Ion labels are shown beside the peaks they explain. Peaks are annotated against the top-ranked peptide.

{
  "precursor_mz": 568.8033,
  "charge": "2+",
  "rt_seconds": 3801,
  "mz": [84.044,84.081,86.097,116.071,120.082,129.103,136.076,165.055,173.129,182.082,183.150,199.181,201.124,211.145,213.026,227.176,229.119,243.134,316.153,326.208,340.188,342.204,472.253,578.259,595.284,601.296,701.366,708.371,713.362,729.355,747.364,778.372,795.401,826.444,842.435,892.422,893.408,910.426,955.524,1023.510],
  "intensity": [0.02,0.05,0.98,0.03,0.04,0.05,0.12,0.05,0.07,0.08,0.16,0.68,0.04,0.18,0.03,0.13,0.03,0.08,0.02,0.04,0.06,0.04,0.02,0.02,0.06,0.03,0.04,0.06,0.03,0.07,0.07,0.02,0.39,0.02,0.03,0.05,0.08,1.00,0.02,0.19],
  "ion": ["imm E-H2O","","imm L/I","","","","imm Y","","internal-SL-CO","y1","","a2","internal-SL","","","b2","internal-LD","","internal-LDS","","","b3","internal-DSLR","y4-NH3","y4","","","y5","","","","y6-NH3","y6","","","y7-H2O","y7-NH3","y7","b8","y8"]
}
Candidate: LLDSLREQY (0.99)
Formula: C50H81N13O17 | Share of listed intensity explained: 80% | Backbone bonds with an ion: 6 of 8 | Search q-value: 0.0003 | Protein: SEC14 domain and spectrin repeat-containing protein 1 (SESTD1, Q86VW0) | Residues: 250-258 | Organism: Homo sapiens

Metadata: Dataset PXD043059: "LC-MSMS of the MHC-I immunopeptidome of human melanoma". The sample derives from Homo sapiens. Experimental condition: extract: MHC class I immunoprecipitated peptides. Proteolytic digestion was not part of the sample preparation. Run on orbitrap.